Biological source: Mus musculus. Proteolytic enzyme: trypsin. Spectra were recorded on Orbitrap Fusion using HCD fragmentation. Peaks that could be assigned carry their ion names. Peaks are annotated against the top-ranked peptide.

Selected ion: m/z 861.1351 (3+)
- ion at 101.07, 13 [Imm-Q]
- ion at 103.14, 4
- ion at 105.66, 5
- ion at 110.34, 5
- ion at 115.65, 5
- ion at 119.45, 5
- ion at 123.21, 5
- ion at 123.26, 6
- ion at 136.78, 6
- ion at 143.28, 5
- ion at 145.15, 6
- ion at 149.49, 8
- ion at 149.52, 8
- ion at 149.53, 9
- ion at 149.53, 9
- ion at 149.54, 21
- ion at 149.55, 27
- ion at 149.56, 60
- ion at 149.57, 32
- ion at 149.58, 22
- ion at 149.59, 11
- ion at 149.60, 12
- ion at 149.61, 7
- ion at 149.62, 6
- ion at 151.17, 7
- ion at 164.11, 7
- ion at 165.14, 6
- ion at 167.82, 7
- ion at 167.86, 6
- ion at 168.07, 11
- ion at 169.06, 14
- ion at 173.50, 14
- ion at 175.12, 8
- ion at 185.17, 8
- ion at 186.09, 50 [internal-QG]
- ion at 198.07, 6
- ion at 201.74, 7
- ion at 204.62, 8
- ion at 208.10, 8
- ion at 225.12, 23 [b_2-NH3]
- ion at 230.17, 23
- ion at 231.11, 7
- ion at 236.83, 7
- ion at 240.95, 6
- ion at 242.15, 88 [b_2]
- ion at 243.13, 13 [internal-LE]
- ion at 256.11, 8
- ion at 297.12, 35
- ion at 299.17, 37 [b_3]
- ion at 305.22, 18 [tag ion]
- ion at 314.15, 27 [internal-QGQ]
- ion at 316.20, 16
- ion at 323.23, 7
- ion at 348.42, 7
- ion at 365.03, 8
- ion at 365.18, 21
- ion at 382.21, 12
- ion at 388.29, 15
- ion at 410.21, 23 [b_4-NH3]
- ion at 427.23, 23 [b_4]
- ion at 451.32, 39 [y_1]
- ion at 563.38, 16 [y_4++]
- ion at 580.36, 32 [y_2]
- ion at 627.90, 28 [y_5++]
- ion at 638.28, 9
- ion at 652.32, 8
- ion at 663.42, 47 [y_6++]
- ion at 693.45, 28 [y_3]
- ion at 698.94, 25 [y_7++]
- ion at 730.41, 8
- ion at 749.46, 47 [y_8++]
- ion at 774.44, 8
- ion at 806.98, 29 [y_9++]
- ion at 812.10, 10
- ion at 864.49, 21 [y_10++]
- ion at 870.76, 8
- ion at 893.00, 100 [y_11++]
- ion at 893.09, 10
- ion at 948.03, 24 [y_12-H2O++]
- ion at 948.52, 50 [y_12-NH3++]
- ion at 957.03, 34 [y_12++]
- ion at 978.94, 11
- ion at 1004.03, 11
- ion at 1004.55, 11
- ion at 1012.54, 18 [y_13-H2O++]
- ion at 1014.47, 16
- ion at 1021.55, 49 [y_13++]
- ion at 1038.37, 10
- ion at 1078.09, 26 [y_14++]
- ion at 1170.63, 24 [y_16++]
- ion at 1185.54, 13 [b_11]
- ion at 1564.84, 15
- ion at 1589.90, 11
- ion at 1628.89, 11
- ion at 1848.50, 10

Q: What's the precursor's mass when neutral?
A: 2580.383 Da = 3 × (m/z − 1.00728).

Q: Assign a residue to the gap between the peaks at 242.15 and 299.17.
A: The gap amounts to 57.02; the matching residue is glycine (G) at residue mass 57.02.

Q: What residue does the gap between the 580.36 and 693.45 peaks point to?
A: They sit 113.09 apart, and that matches leucine or isoleucine (L/I) (residue mass 113.08).

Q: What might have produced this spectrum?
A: LQGQLEQGDDTAAEK[+304.2071]LEK[+304.2071] - confident, 99%

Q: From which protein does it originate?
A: ATP-binding cassette sub-family F member 1 (Abcf1, Q6P542), residues 389 to 406.

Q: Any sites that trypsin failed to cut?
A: The chain stayed uncut after K15, which makes 1.